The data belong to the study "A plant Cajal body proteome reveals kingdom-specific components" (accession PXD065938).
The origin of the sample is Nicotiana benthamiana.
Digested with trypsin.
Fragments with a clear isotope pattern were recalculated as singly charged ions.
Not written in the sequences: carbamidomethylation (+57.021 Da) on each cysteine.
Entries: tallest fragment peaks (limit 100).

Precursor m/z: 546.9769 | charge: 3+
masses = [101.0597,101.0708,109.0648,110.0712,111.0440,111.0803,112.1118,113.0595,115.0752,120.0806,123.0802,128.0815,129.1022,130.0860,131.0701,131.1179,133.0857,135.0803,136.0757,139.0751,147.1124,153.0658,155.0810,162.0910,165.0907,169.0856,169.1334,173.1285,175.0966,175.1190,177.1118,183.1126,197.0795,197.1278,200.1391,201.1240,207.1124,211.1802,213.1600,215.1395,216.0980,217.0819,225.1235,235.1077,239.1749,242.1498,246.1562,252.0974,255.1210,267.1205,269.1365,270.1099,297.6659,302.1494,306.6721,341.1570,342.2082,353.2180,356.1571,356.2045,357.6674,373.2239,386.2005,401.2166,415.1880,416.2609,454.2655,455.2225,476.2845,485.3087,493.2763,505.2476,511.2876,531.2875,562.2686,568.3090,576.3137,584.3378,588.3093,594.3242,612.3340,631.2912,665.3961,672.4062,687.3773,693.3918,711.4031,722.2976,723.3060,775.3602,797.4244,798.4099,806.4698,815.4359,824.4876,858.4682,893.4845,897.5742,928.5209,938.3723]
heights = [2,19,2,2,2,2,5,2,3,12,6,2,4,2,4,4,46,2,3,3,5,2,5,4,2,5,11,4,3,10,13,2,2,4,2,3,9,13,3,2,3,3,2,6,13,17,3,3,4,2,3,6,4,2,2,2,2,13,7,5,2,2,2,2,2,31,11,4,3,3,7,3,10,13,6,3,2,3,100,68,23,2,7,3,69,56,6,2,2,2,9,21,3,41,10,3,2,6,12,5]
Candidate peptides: {"[+26.0157]-IVNTGTVLQVGDGIAR": "90%"}
Calculated mass: 1637.9101 Da; Mass error: -0.7 ppm; Cleavages seen: 13 of 15; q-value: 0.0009; Neutral mass: 1637.909 Da
Explained peaks:
588.3093 → y_6
687.3773 → y_7
594.3242 → b_6-H2O
693.3918 → b_7-H2O
815.4359 → y_8
416.2609 → y_4
612.3340 → b_6
798.4099 → y_8-NH3
101.0708 → imm Q
242.1498 → int. LQ
211.1802 → a_2
353.2180 → b_3
239.1749 → b_2
531.2875 → y_5
928.5209 → y_9
454.2655 → b_4
175.1190 → y_1
511.2876 → b_5
824.4876 → b_8
797.4244 → y_8-H2O
493.2763 → b_5-H2O
711.4031 → b_7
112.1118 → a_1
173.1285 → int. TV-CO
246.1562 → y_2
216.0980 → int. NT
201.1240 → int. TV
584.3378 → a_6
213.1600 → int. VL
806.4698 → b_8-H2O
183.1126 → int. TV-H2O